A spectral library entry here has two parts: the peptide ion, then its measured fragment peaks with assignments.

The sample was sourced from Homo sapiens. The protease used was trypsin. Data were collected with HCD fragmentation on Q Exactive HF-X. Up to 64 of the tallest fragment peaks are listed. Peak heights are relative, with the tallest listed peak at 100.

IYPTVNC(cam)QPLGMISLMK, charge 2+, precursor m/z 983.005
136.075 : 31% imm(Y)
138.055 : 17%
168.065 : 15%
179.179 : 13%
181.096 : 20% int PT-H2O
199.107 : 32% int PT
204.086 : 22%
229.154 : 20%
249.159 : 34% a2
265.150 : 14%
277.154 : 16% b2
278.154 : 26% y2
280.165 : 27%
302.409 : 57%
478.269 : 23% y4
521.143 : 14%
591.356 : 15% y5
700.305 : 27% int PTVNC(cam)Q
779.427 : 22% y7
844.930 : 56% y15^2
845.429 : 68% y15^2 M+1
989.550 : 100% y9
1100.576 : 24% y10-NH3
1277.643 : 35% y11
1391.690 : 36% y12
1510.676 : 15%
Estimated confidence: 0.99